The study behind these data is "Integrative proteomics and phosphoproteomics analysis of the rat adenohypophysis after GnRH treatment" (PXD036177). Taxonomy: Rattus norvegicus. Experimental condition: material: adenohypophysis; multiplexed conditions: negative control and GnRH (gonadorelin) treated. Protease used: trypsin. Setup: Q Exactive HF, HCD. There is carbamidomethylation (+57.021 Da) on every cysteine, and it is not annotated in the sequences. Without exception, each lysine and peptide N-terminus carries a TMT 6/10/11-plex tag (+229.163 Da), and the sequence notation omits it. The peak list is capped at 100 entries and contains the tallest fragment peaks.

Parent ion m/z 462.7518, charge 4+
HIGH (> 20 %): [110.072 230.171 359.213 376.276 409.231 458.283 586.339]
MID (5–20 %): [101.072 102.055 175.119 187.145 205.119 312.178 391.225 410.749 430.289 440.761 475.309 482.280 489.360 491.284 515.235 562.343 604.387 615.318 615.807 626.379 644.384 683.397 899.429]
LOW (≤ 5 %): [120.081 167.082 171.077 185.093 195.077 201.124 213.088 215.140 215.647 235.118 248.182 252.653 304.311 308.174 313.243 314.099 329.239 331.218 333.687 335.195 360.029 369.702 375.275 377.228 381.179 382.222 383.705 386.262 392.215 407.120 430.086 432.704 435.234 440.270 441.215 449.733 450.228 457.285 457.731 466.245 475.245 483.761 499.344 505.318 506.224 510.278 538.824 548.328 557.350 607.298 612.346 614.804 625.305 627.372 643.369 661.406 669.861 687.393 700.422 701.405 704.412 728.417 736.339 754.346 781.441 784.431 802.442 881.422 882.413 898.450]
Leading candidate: VEVSHVTLEDTPHR (99%)
PTMs: only the fixed ones
Precursor mass error: +2.2 ppm
Explained intensity: 39%
Backbone bonds with an ion: 13 of 13
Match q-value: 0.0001
Measured neutral mass: 1846.978 Da
Ions assigned:
y1	175.119
y2	312.178
y3	409.231
y3²⁺	205.119
y4	510.278
y5	625.305
y6	754.346
b1	329.239
b2	458.283
b3	557.350
b4	644.384
b5	781.441
b5²⁺	391.225
b6²⁺	440.761
b7²⁺	491.284
b9²⁺	612.346
b10²⁺	669.861
y5-H2O	607.298
y6-H2O	736.339
b2-H2O	440.270
b5-H2O²⁺	382.222
b7-H2O²⁺	482.280
b8-H2O²⁺	538.824
a2	430.289
imm(E)	102.055
imm(H)	110.072
cleaved tag	230.171